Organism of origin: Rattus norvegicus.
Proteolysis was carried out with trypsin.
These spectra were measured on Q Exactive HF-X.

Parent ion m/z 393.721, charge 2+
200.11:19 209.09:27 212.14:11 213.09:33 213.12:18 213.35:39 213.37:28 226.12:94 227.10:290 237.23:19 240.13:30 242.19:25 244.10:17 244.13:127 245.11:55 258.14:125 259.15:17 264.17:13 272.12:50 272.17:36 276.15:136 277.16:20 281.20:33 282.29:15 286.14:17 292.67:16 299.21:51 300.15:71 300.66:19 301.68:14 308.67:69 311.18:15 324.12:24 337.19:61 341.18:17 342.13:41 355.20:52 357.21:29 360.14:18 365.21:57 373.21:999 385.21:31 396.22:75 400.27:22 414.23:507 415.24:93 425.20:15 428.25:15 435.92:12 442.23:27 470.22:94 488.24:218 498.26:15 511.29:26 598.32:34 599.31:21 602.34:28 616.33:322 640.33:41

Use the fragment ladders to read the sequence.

A neutral mass of 785.427 Da follows from the precursor at m/z 393.721 with charge 2+.

In the y series, reading runs from the C-terminus and begins at water plus a proton (19.018):
y2 276.15: +257.13 = a gap (could be A + W, or E + K, or R + T, in either order)
y3 373.21: +97.06 = P
y4 488.24: +115.03 = D
y5 616.33: +128.09 = K
Step from the final y ion to the whole peptide (MH+): 170.10 = a gap (could be A + V, or G + L/I, in either order)

b series read N-terminus first; origin at a proton (1.007):
b 299.21: +298.20 = an open gap
b 414.23: +115.02 = D
b 511.29: +97.06 = P
b 640.33: +129.04 = E
Subtract the last b ion from the whole peptide (MH+, less water): 128.09 = K

So far the sequence reads {170.10}KDPEK, with masses in place of the unread parts.

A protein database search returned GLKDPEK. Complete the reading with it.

170.10 Da is GL, whose residues add up to 170.106.
The peptide's calculated mass is 785.428 Da.

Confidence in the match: secure
Peaks accounted for: int(KD) = 244.13 | y2-H2O = 258.14 | y2 = 276.15 | b3-H2O = 281.20 | b3 = 299.21 | y5-NH3^2 = 300.15 | y5^2 = 308.67 | int(DPE-H2O) = 324.12 | int(KDP) = 341.18 | int(DPE) = 342.13 | y3-H2O = 355.20 | y6^2 = 365.21 | y3 = 373.21 | precursor-NH3^2 = 385.21 | b4-H2O = 396.22 | b4 = 414.23 | y4-H2O = 470.22 | y4 = 488.24 | b5 = 511.29 | y5-H2O = 598.32 | y5-NH3 = 599.31 | y5 = 616.33 | b6 = 640.33